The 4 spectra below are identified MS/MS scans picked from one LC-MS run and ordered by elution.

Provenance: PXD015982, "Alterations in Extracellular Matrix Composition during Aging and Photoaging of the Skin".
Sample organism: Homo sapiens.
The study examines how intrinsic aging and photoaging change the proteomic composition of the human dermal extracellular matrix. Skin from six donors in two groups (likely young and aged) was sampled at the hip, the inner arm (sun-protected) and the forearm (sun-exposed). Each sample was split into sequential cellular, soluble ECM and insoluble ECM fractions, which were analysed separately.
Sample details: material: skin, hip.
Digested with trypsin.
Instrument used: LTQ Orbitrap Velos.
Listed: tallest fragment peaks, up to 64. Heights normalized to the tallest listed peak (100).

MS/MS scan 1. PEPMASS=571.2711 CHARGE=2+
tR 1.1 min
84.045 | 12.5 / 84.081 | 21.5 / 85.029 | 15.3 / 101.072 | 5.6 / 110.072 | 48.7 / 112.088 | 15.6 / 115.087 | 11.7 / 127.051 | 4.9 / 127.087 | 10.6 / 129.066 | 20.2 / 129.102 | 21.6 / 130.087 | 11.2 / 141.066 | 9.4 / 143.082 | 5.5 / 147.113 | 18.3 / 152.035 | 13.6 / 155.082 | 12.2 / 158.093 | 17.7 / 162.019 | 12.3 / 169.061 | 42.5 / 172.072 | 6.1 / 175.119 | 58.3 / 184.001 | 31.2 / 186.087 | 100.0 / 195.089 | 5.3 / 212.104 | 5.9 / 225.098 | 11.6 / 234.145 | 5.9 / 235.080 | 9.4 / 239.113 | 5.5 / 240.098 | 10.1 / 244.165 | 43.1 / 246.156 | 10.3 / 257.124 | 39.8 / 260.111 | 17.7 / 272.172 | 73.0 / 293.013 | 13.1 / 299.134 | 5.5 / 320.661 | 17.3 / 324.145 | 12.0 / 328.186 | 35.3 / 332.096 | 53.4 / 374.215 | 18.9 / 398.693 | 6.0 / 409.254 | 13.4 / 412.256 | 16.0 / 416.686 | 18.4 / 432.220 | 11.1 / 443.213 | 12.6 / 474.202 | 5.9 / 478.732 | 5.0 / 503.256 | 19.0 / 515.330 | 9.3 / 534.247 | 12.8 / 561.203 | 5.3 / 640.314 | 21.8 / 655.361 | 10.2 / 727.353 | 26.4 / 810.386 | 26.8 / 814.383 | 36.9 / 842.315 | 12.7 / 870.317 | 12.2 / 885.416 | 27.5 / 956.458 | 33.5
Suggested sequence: GQAASSHEQAR
Assignment confidence: 99%
Lower-ranked matches: nothing close
Explained peaks:
84.045 | 12.5 (Imm-E-H2O) / 84.081 | 21.5 (?) / 85.029 | 15.3 (?) / 101.072 | 5.6 (Imm-Q) / 110.072 | 48.7 (Imm-H) / 112.088 | 15.6 (Imm-R-NH3) / 115.087 | 11.7 (AA-CO internal) / 127.051 | 4.9 (?) / 127.087 | 10.6 (?) / 129.066 | 20.2 (?) / 129.102 | 21.6 (?) / 130.087 | 11.2 (?) / 141.066 | 9.4 (?) / 143.082 | 5.5 (AA internal) / 147.113 | 18.3 (?) / 152.035 | 13.6 (?) / 155.082 | 12.2 (?) / 158.093 | 17.7 (a2) / 162.019 | 12.3 (?) / 169.061 | 42.5 (b2-NH3) / 172.072 | 6.1 (?) / 175.119 | 58.3 (y1) / 184.001 | 31.2 (?) / 186.087 | 100.0 (b2) / 195.089 | 5.3 (?) / 212.104 | 5.9 (?) / 225.098 | 11.6 (SH internal) / 234.145 | 5.9 (?) / 235.080 | 9.4 (?) / 239.113 | 5.5 (b3-H2O) / 240.098 | 10.1 (b3-NH3) / 244.165 | 43.1 (?) / 246.156 | 10.3 (y2) / 257.124 | 39.8 (b3) / 260.111 | 17.7 (?) / 272.172 | 73.0 (?) / 293.013 | 13.1 (?) / 299.134 | 5.5 (?) / 320.661 | 17.3 (y5^2) / 324.145 | 12.0 (?) / 328.186 | 35.3 (?) / 332.096 | 53.4 (?) / 374.215 | 18.9 (y3) / 398.693 | 6.0 (y7-H2O^2) / 409.254 | 13.4 (?) / 412.256 | 16.0 (?) / 416.686 | 18.4 (?) / 432.220 | 11.1 (?) / 443.213 | 12.6 (y8^2) / 474.202 | 5.9 (?) / 478.732 | 5.0 (y9^2) / 503.256 | 19.0 (y4) / 515.330 | 9.3 (?) / 534.247 | 12.8 (y10-NH3^2) / 561.203 | 5.3 (?) / 640.314 | 21.8 (y5) / 655.361 | 10.2 (?) / 727.353 | 26.4 (y6) / 810.386 | 26.8 (?) / 814.383 | 36.9 (y7) / 842.315 | 12.7 (?) / 870.317 | 12.2 (?) / 885.416 | 27.5 (y8) / 956.458 | 33.5 (y9)

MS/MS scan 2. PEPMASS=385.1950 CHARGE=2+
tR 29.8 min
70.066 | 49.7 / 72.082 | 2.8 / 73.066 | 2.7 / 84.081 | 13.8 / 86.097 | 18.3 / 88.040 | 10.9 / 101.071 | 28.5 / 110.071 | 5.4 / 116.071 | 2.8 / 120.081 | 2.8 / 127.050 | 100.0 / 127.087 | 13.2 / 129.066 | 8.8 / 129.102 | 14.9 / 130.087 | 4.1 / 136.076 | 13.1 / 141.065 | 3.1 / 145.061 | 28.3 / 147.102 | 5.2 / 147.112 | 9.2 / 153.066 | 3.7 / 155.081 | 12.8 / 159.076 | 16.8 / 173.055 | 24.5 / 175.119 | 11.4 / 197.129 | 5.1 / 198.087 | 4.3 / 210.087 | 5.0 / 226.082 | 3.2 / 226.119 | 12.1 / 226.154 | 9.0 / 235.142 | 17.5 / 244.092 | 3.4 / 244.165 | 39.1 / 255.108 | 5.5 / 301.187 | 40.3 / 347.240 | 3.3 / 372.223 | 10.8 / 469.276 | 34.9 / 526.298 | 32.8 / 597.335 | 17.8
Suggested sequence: GDAGPAGPK
Assignment confidence: 99%
Lower-ranked matches: nothing close
Explained peaks:
70.066 | 49.7 (Imm-P) / 72.082 | 2.8 (?) / 73.066 | 2.7 (?) / 84.081 | 13.8 (Imm-K-NH3) / 86.097 | 18.3 (?) / 88.040 | 10.9 (Imm-D) / 101.071 | 28.5 (AG-CO internal) / 110.071 | 5.4 (?) / 116.071 | 2.8 (?) / 120.081 | 2.8 (?) / 127.050 | 100.0 (?) / 127.087 | 13.2 (GP-CO internal) / 129.066 | 8.8 (AG internal) / 129.102 | 14.9 (y1-H2O) / 130.087 | 4.1 (y1-NH3) / 136.076 | 13.1 (?) / 141.065 | 3.1 (?) / 145.061 | 28.3 (a2) / 147.102 | 5.2 (?) / 147.112 | 9.2 (y1) / 153.066 | 3.7 (?) / 155.081 | 12.8 (GP internal) / 159.076 | 16.8 (?) / 173.055 | 24.5 (b2) / 175.119 | 11.4 (?) / 197.129 | 5.1 (?) / 198.087 | 4.3 (?) / 210.087 | 5.0 (?) / 226.082 | 3.2 (b3-H2O) / 226.119 | 12.1 (AGP internal) / 226.154 | 9.0 (y2-H2O) / 235.142 | 17.5 (y5^2) / 244.092 | 3.4 (b3) / 244.165 | 39.1 (y2) / 255.108 | 5.5 (?) / 301.187 | 40.3 (y3) / 347.240 | 3.3 (?) / 372.223 | 10.8 (y4) / 469.276 | 34.9 (y5) / 526.298 | 32.8 (y6) / 597.335 | 17.8 (y7)

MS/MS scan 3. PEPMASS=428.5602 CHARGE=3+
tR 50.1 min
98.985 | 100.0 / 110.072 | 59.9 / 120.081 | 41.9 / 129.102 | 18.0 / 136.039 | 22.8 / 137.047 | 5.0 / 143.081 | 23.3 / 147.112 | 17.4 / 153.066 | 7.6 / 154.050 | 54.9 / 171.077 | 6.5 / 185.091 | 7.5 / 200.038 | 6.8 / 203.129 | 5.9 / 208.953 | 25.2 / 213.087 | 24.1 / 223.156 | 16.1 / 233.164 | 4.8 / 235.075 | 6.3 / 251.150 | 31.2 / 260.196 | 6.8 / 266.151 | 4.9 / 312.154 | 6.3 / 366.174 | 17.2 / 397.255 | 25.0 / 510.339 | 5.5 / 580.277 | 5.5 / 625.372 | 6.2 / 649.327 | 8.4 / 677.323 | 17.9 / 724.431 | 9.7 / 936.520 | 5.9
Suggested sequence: ISM[Oxidation]PDVDLHLK
Assignment confidence: 99%
Lower-ranked matches: nothing close
Explained peaks:
98.985 | 100.0 (?) / 110.072 | 59.9 (Imm-H) / 120.081 | 41.9 (?) / 129.102 | 18.0 (y1-H2O) / 136.039 | 22.8 (?) / 137.047 | 5.0 (?) / 143.081 | 23.3 (?) / 147.112 | 17.4 (y1) / 153.066 | 7.6 (?) / 154.050 | 54.9 (?) / 171.077 | 6.5 (?) / 185.091 | 7.5 (?) / 200.038 | 6.8 (?) / 203.129 | 5.9 (?) / 208.953 | 25.2 (?) / 213.087 | 24.1 (?) / 223.156 | 16.1 (?) / 233.164 | 4.8 (?) / 235.075 | 6.3 (?) / 251.150 | 31.2 (?) / 260.196 | 6.8 (y2) / 266.151 | 4.9 (?) / 312.154 | 6.3 (PDV internal) / 366.174 | 17.2 (DLH internal) / 397.255 | 25.0 (y3) / 510.339 | 5.5 (y4) / 580.277 | 5.5 (?) / 625.372 | 6.2 (?) / 649.327 | 8.4 (?) / 677.323 | 17.9 (PDVDLH internal) / 724.431 | 9.7 (y6) / 936.520 | 5.9 (y8)

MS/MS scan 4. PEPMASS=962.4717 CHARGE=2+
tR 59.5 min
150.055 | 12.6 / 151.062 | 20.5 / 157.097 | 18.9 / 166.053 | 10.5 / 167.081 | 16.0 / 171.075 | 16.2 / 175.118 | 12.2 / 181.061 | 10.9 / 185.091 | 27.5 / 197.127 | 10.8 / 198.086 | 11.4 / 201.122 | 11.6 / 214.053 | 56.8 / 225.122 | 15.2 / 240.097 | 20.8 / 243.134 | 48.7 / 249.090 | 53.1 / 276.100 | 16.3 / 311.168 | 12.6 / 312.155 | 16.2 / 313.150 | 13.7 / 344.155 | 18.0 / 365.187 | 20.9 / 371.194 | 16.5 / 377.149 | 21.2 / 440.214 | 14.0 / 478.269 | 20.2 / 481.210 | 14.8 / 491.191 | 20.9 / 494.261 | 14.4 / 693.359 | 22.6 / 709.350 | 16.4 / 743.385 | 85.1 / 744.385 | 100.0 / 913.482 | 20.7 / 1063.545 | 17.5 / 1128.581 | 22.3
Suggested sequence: TM[Oxidation]QELEIELQSQLSMK
Assignment confidence: 90%
Lower-ranked matches: nothing close
Explained peaks:
150.055 | 12.6 (?) / 151.062 | 20.5 (?) / 157.097 | 18.9 (?) / 166.053 | 10.5 (?) / 167.081 | 16.0 (?) / 171.075 | 16.2 (?) / 175.118 | 12.2 (?) / 181.061 | 10.9 (?) / 185.091 | 27.5 (b2-CH4SO) / 197.127 | 10.8 (?) / 198.086 | 11.4 (?) / 201.122 | 11.6 (?) / 214.053 | 56.8 (?) / 225.122 | 15.2 (?) / 240.097 | 20.8 (?) / 243.134 | 48.7 (?) / 249.090 | 53.1 (b2) / 276.100 | 16.3 (?) / 311.168 | 12.6 (?) / 312.155 | 16.2 (?) / 313.150 | 13.7 (b3-CH4SO) / 344.155 | 18.0 (?) / 365.187 | 20.9 (y3) / 371.194 | 16.5 (?) / 377.149 | 21.2 (b3) / 440.214 | 14.0 (?) / 478.269 | 20.2 (y4) / 481.210 | 14.8 (?) / 491.191 | 20.9 (?) / 494.261 | 14.4 (?) / 693.359 | 22.6 (y6) / 709.350 | 16.4 (?) / 743.385 | 85.1 (?) / 744.385 | 100.0 (?) / 913.482 | 20.7 (?) / 1063.545 | 17.5 (y9) / 1128.581 | 22.3 (?)